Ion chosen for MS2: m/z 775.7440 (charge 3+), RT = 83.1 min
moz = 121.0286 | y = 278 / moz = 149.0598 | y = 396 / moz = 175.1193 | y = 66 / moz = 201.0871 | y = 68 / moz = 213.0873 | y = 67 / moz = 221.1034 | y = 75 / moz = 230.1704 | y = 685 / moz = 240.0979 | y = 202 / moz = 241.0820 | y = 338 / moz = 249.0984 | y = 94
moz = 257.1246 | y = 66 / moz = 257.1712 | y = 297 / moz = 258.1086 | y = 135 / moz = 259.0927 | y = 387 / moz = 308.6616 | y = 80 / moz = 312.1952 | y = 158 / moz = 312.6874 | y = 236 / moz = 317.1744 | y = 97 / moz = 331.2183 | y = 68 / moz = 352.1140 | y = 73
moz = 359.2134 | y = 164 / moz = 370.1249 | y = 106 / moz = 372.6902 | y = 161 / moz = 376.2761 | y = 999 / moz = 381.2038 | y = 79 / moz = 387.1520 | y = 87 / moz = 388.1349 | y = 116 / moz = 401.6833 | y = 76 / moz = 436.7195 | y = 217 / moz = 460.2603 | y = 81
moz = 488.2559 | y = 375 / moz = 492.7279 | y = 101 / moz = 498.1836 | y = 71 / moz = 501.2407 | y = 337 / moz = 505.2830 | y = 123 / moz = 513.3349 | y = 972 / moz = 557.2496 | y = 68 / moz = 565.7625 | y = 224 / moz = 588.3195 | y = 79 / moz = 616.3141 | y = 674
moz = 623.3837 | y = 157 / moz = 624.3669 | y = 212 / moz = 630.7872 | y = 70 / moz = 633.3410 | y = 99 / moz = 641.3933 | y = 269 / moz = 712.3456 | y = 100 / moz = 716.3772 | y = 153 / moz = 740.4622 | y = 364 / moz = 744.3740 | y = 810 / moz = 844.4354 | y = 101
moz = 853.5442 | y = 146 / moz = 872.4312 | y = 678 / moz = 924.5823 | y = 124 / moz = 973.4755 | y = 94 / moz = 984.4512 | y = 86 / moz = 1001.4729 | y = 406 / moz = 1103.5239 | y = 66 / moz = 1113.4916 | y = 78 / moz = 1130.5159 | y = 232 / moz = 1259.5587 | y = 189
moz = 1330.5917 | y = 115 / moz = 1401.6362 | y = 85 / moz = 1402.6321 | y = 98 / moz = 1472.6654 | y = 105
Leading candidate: [TMT6plex]-EEQQQEEEAAALVQHK[TMT6plex] [very strong]
Modifications: a TMT 6/10/11-plex tag on the N-terminus and a TMT 6/10/11-plex tag on K16 | Calculated monoisotopic mass: 2324.2014 Da | Precursor mass error: +3.8 ppm | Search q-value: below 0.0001 | From protein: WD repeat-containing protein 91 (Wdr91, Q7TMQ7) | Organism: Mus musculus
Marked peaks: 201.0871 -> int(EA), 230.1704 -> tag ion, 240.0979 -> int(EQ-H2O), 241.0820 -> int(EE-H2O), 257.1246 -> int(QQ), 257.1712 -> y2^2, 258.1086 -> int(EQ), 259.0927 -> int(EE), 312.6874 -> y3-NH3^2, 331.2183 -> a1, 359.2134 -> b1, 370.1249 -> int(EEE-H2O), 376.2761 -> y1, 387.1520 -> int(QEE), 388.1349 -> int(EEE), 460.2603 -> a2, 488.2559 -> b2, 513.3349 -> y2, 588.3195 -> a3, 616.3141 -> b3, 623.3837 -> y3-H2O, 624.3669 -> y3-NH3, 641.3933 -> y3, 716.3772 -> a4, 740.4622 -> y4, 744.3740 -> b4, 844.4354 -> a5, 853.5442 -> y5, 872.4312 -> b5, 924.5823 -> y6, 973.4755 -> a6, 984.4512 -> b6-NH3, 1001.4729 -> b6, 1113.4916 -> b7-NH3, 1130.5159 -> b7, 1259.5587 -> b8, 1330.5917 -> b9, 1401.6362 -> b10, 1402.6321 -> b10 13C, 1472.6654 -> b11

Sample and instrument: Source species: Mus musculus. Sample details: material: spinal cord, Triton X-100 insoluble fraction; extract: 0.5% Triton X-100 insoluble fraction. The proteins had been digested by trypsin. The mass spectrometer used for acquisition was Orbitrap Fusion Lumos.